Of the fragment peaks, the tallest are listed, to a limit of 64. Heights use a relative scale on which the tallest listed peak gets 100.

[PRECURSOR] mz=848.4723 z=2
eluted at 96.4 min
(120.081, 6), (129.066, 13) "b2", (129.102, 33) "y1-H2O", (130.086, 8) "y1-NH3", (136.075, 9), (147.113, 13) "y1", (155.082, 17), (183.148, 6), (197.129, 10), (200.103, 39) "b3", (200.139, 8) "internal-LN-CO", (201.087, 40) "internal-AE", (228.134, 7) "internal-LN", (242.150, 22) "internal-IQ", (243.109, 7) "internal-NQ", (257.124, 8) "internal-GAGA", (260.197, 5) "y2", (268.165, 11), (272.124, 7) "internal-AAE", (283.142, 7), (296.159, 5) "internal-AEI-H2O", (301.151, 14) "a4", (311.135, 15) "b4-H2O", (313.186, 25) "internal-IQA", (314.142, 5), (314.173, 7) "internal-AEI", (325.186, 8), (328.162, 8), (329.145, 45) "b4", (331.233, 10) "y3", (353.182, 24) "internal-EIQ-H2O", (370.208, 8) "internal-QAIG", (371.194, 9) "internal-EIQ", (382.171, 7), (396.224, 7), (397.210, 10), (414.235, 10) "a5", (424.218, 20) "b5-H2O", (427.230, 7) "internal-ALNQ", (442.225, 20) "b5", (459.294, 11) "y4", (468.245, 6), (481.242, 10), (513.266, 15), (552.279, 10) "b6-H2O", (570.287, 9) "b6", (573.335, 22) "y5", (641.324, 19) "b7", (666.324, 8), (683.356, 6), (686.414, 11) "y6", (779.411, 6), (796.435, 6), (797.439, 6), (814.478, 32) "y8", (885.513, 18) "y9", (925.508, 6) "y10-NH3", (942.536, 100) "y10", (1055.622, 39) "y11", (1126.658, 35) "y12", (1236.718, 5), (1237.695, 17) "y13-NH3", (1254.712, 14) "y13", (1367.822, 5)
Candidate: GAAEIQAIGAGALNQAIK (prob. 99%)
Formula: C73H126N22O24
Calculated monoisotopic mass: 1694.9315 Da
Precursor error: -0.9 ppm
Bond coverage: 15 of 17
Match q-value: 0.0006
Order not fixed by the main ion series: G1-A2, G11-A12

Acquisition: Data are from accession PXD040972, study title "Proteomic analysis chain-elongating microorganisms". Experimental condition: organism: Clostridium kluyveri-dominated enrichment culture; material: cell pellet; medium: mineral medium. Enzyme: trypsin. Instrument = Q Exactive; fragmentation = HCD.